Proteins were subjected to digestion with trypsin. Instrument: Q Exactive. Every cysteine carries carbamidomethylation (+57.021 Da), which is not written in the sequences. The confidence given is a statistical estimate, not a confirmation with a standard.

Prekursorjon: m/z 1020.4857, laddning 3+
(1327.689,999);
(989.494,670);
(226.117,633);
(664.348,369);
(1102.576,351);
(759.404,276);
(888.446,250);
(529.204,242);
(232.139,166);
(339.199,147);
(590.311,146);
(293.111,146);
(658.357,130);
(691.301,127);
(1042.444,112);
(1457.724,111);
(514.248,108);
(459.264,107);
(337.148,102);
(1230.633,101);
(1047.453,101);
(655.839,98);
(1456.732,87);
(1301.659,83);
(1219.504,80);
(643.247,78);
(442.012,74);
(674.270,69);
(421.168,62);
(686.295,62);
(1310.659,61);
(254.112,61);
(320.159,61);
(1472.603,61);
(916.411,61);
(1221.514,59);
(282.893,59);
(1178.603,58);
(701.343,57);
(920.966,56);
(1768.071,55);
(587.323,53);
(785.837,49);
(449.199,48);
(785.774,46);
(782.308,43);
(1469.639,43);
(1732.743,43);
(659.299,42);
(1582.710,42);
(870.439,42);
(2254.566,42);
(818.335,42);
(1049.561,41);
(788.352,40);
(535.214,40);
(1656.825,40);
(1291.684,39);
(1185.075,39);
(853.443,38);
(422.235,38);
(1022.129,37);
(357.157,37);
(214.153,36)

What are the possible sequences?
GVYEQNPQMGDPSSLEPQITETAQNIGR
P(correct): 99%
Alternatives: none

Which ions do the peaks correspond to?
232.139 (y2 +GR) | 459.264 (y4 +NI) | 587.323 (y5 +Q) | 658.357 (y6 +A) | 759.404 (y7 +T) | 888.446 (y8 +E) | 989.494 (y9 +T) | 1102.576 (y10 +I) | 1230.633 (y11 +Q) | 1327.689 (y12 +P) | 664.348 (y12++) | 1456.732 (y13 +E) | 920.966 (y17++) | 1185.075 (y22++) | 320.159 (b3 +GVY) | 449.199 (b4 +E) | 691.301 (b6 +QN) | 788.352 (b7 +P) | 916.411 (b8 +Q) | 1047.453 (b9 +M) | 1219.504 (b11 +GD) | 1732.743 (b16) | 870.439 (y8-H2O) | 1310.659 (y12-NH3) | 655.839 (y12-NH3++) | 674.270 (b6-NH3) | 1472.603 (b14-H2O) | 226.117 (int(PQ)) | 293.111 (int(YE)) | 339.199 (int(PQI)) | 357.157 (int(PQM)) | 421.168 (int(YEQ)) | 514.248 (int(PSSLE)) | 529.204 (int(PQMGD)) | 535.214 (int(YEQN)) | 1457.724 (y13 M+1)

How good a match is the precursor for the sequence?
Taking 1020.4840 as the calculated m/z, the error equals +1.7 ppm.